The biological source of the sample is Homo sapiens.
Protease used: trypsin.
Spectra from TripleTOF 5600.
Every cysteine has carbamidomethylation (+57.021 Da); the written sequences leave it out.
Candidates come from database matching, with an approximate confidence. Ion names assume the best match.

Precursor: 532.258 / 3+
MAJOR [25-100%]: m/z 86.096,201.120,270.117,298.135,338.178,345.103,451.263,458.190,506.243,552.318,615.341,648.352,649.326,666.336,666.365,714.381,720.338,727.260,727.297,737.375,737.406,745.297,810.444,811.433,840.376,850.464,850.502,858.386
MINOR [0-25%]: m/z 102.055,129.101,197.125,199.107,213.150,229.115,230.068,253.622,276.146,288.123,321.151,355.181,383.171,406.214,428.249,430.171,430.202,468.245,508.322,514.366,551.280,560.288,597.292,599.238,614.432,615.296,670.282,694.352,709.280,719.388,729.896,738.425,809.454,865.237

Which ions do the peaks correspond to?
y5 = 666.365; y3 = 451.263; y6 = 737.406; y2 = 338.178; y4 = 552.318; b8 = 745.297; Imm-L/I = 86.096; b4 = 345.103; b8-H2O = 727.297; b5 = 458.190; y5-NH3 = 649.326; b9-H2O = 840.376; b9 = 858.386; y7 = 850.464; y5-H2O = 648.352; y2-NH3 = 321.151; y10-H2O++ = 560.288; Imm-E = 102.055; y6-H2O = 719.388

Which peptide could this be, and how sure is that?
- GGDDLGTEIANTLYR, probability 0.99

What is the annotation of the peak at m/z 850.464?
The ion at m/z 850.464 is y7, corresponding to the last 7 residues (IANTLYR), charge 1+.

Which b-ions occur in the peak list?
b4, b5, b8 and b9.